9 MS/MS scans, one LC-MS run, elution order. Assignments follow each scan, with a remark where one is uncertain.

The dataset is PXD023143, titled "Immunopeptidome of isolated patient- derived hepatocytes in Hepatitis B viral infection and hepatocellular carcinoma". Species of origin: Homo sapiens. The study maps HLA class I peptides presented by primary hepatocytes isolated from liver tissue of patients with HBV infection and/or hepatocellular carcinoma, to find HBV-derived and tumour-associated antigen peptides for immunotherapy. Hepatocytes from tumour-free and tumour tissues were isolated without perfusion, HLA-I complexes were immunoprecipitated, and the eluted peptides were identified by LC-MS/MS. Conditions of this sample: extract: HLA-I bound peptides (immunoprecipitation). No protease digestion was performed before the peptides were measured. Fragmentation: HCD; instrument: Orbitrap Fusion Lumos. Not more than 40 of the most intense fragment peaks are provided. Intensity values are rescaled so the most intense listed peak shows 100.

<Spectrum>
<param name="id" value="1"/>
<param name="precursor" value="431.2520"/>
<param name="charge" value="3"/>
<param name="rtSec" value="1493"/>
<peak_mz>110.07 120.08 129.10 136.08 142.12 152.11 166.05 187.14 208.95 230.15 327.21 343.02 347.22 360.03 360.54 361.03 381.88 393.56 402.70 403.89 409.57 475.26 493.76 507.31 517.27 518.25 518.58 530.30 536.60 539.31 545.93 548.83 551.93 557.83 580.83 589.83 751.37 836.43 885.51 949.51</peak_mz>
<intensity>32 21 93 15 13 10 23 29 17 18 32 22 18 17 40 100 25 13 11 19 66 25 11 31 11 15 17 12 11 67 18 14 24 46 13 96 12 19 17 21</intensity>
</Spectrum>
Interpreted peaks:
| m/z | ion |
|---|---|
| 166.05 | y1 |
| 836.43 | y7 |
| 949.51 | y8 |
| 475.26 | y8++ |
| 539.31 | y9++ |
| 589.83 | y10++ |
| 393.56 | y10+++ |
| 885.51 | y8-CH4SO |
| 507.31 | y9-CH4SO++ |
| 530.30 | y9-H2O++ |
| 557.83 | y10-CH4SO++ |
| 580.83 | y10-H2O++ |
| 187.14 | a2 |
Sequence: LTKIIRDKGTM(ox)
Conf.: 95%
Molecular formula: C55H102N16O17S | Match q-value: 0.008 | From protein: Carbamoyl-phosphate synthase [ammonia], mitochondrial (CPS1, P31327) | Species: Homo sapiens

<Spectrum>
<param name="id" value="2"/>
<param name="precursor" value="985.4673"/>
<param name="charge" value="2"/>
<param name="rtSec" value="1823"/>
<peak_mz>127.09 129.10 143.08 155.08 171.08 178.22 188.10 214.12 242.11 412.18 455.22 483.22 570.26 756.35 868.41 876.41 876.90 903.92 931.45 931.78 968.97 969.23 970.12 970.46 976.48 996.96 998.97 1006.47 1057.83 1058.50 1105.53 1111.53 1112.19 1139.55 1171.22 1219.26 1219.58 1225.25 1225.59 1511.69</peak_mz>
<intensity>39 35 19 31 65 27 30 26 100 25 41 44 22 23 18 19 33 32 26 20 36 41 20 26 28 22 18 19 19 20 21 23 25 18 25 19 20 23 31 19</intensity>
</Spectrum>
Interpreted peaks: nothing assigned
Sequence: no peptide assigned

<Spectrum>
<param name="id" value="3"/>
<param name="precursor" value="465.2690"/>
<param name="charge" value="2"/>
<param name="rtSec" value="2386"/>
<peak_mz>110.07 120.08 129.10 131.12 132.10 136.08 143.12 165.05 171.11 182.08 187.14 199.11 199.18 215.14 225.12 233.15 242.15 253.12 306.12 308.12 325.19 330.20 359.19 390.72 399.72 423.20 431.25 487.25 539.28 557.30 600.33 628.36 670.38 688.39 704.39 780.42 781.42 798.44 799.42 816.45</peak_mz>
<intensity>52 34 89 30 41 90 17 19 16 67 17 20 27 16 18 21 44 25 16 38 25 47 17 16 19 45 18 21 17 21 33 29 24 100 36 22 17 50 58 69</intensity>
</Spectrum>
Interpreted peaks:
| m/z | ion |
|---|---|
| 132.10 | y1 |
| 233.15 | y2 |
| 330.20 | y3 |
| 431.25 | y4 |
| 688.39 | y6 |
| 816.45 | y7 |
| 242.15 | b2 |
| 600.33 | b5 |
| 798.44 | b7 |
| 399.72 | b7++ |
| 215.14 | y2-H2O |
| 670.38 | y6-H2O |
| 799.42 | y7-NH3 |
| 225.12 | b2-NH3 |
| 780.42 | b7-H2O |
| 390.72 | b7-H2O++ |
| 171.11 | internal-TP-CO |
| 199.11 | internal-TP |
| 359.19 | internal-KET |
| 487.25 | internal-QKET |
Sequence: IQKETPTL
Conf.: 95%
Molecular formula: C41H72N10O14 | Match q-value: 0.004 | From protein: Patatin-like phospholipase domain-containing protein 6 (PNPLA6, Q8IY17) | Species: Homo sapiens

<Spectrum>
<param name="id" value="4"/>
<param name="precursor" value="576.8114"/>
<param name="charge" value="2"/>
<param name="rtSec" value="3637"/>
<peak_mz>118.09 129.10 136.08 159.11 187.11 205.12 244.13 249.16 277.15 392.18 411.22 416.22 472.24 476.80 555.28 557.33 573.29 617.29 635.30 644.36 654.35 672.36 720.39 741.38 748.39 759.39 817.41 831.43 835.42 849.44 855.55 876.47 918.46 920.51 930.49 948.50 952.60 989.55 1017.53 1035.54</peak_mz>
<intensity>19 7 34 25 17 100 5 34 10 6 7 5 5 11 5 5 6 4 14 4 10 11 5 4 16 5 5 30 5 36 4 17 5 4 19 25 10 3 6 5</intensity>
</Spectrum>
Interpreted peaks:
| m/z | ion |
|---|---|
| 118.09 | y1 |
| 205.12 | y2 |
| 472.24 | b4 |
| 672.36 | b6 |
| 948.50 | b8 |
| 1035.54 | b9 |
| 187.11 | y2-H2O |
| 654.35 | b6-H2O |
| 930.49 | b8-H2O |
| 1017.53 | b9-H2O |
| 644.36 | a6 |
| 920.51 | a8 |
| 249.16 | internal-LY-CO |
| 277.15 | internal-LY |
| 136.08 | imm. Y |
Sequence: KVDELSLYSV
Conf.: 70%
Other contenders: KVDELSYLSV (15%)

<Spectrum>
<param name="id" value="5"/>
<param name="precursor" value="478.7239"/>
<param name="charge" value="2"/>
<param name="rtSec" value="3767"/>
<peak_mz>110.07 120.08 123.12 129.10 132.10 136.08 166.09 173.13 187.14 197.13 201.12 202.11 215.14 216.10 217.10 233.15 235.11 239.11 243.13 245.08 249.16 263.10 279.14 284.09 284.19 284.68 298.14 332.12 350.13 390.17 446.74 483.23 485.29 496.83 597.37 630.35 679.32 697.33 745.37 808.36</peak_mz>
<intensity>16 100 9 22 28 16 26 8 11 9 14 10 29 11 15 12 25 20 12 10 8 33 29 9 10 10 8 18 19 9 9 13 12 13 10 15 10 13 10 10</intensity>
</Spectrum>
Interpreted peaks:
| m/z | ion |
|---|---|
| 132.10 | y1 |
| 279.14 | y2 |
| 263.10 | b2 |
| 350.13 | b3 |
| 215.14 | y2-CH4SO |
| 390.17 | y3-NH3 |
| 630.35 | y6-CH4SO |
| 745.37 | y7-CH4SO |
| 332.12 | b3-H2O |
| 235.11 | a2 |
| 120.08 | imm. F |
Sequence: FDSLSQM(ox)L
Conf.: 70%

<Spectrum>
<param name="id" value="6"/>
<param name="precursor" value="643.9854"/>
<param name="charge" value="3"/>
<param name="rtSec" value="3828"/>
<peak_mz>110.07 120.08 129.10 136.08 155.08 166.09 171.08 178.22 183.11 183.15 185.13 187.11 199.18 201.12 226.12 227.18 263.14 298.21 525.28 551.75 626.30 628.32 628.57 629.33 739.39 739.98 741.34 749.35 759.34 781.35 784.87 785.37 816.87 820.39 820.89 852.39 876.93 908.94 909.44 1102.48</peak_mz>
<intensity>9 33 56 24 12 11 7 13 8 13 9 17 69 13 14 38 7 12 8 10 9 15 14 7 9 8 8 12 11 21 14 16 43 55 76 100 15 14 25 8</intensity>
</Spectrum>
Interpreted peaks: nothing assigned
Sequence: unknown

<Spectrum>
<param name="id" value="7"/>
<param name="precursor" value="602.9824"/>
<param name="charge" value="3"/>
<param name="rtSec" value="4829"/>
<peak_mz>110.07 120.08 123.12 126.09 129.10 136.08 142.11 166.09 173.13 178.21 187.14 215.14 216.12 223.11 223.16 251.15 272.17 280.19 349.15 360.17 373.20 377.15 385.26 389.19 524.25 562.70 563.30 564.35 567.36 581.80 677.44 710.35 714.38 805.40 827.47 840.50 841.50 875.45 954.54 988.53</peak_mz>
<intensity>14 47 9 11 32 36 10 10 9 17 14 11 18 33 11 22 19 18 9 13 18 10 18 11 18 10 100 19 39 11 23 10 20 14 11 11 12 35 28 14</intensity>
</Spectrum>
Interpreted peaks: nothing assigned
Sequence: no confident match

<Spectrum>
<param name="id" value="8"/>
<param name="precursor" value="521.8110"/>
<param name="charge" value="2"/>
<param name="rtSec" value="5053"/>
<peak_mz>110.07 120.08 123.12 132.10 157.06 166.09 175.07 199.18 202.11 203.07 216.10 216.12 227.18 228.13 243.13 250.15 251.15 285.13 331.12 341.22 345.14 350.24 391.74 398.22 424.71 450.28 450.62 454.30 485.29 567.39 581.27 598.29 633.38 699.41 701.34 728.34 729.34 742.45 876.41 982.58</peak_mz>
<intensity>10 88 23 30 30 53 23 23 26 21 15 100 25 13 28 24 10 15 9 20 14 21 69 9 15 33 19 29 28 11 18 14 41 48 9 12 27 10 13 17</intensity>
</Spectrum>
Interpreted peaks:
| m/z | ion |
|---|---|
| 132.10 | y1 |
| 228.13 | b2 |
| 341.22 | b3 |
| 454.30 | b4 |
| 243.13 | y2-H2O |
Sequence: NLIILAGSEL
Conf.: 85%
Molecular formula: C47H83N11O15 | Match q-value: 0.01 | From protein: Zinc finger protein 846 (ZNF846, Q147U1) | Species: Homo sapiens

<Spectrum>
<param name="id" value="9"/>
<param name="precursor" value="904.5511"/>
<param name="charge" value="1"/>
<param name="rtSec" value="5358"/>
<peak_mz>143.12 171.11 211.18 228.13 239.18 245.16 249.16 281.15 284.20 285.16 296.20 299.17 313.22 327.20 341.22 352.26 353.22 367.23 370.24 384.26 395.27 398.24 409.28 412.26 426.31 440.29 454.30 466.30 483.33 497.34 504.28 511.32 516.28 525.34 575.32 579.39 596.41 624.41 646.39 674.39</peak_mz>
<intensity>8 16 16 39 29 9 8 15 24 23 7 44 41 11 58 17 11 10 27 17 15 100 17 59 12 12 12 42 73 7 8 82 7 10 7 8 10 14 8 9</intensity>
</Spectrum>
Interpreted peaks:
| m/z | ion |
|---|---|
| 281.15 | y2 |
| 171.11 | b2 |
| 284.20 | b3 |
| 341.22 | b4 |
| 398.24 | b5 |
| 511.32 | b6 |
| 624.41 | b7 |
| 143.12 | a2 |
| 313.22 | a4 |
| 370.24 | a5 |
| 483.33 | a6 |
| 596.41 | a7 |
| 228.13 | internal-IGG |
| 327.20 | internal-VIGG |
Sequence: AVIGGLIYV
Conf.: 95%
Molecular formula: C44H73N9O11 | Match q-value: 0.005 | From protein: Aquaporin-9 (AQP9, O43315) | Species: Homo sapiens